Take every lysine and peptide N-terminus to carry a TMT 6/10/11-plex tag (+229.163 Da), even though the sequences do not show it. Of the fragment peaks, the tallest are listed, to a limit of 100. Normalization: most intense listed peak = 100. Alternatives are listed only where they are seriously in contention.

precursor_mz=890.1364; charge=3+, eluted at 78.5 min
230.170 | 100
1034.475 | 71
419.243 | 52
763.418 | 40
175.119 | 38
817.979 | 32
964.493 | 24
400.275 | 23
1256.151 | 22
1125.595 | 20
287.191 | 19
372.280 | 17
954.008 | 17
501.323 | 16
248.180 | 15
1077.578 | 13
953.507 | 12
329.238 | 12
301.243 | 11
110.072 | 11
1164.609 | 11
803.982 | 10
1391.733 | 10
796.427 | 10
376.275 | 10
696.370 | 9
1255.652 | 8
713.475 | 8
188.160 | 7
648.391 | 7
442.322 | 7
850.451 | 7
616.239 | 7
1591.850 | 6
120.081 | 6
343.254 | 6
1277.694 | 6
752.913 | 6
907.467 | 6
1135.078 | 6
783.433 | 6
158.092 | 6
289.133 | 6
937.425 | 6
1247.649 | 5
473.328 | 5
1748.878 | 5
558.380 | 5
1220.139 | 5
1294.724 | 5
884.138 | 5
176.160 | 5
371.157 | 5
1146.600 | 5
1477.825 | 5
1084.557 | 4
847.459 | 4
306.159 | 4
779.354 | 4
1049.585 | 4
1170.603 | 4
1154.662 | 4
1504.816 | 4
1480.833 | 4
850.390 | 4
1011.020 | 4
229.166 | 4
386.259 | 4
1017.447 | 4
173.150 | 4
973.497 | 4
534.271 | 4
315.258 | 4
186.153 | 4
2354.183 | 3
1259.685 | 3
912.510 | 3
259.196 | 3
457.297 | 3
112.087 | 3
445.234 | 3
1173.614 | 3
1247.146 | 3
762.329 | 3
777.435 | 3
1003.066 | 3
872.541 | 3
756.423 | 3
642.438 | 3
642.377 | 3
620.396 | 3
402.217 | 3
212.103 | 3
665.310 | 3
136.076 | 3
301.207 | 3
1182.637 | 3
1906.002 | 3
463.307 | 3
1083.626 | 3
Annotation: [(230.17, "cleaved tag"), (1034.48, "y9"), (419.24, "y3"), (763.42, "b5"), (175.12, "y1"), (817.98, "b12++"), (964.49, "b8"), (400.28, "b2"), (1125.60, "b18++"), (287.19, "b1"), (372.28, "a2"), (954.01, "y16++ 13C"), (501.32, "b3"), (1077.58, "b9"), (953.51, "y16++"), (1164.61, "b10"), (1391.73, "y10"), (796.43, "y12++"), (696.37, "y10++"), (648.39, "b4"), (850.45, "b6"), (616.24, "int(PSANMD)"), (1591.85, "y12"), (120.08, "immonium F"), (1277.69, "b11"), (752.91, "y11++"), (907.47, "b7"), (1135.08, "y19++"), (158.09, "y1-NH3"), (289.13, "y2-NH3"), (937.43, "y8"), (1247.65, "b20++"), (473.33, "a3"), (558.38, "int(SIK)"), (884.14, "p-H2O+++"), (1146.60, "b10-H2O"), (1084.56, "y18++"), (306.16, "y2"), (779.35, "y6"), (1049.59, "a9"), (1504.82, "y11"), (850.39, "y7"), (1011.02, "y17++"), (1017.45, "y9-NH3"), (534.27, "y4"), (1259.69, "b11-H2O"), (259.20, "a1"), (112.09, "immonium R-NH3"), (1173.61, "b19-NH3++"), (762.33, "y6-NH3"), (620.40, "a4"), (402.22, "y3-NH3"), (665.31, "y5"), (1906.00, "y16")]
Leading candidate: GITFDSGGISIKPSANMDLMR (confidence 0.99)
Modified residues: only the fixed ones; Calculated mass: 2667.4130 Da; Backbone bonds with an ion: 20 of 20; Measured neutral mass: 2667.387 Da; Order not shown by the fragments: none

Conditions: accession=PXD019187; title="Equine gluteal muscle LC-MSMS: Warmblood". Organism: Equus caballus. The study asks which molecular changes drive myofibrillar myopathy (MFM) in Warmblood horses. Gluteus medius biopsies from 5 MFM and 4 control Warmblood horses were profiled by TMT10 quantitative proteomics alongside a separate mRNA-seq dataset. Experimental condition: strain: Warmblood; material: gluteus medius muscle; mixed groups: myofibrillar myopathy and control horses in one TMT10 set; extract: RIPA buffer protein extract, tryptic peptides. Cleaved with trypsin. For these measurements the instrument was Q Exactive HF.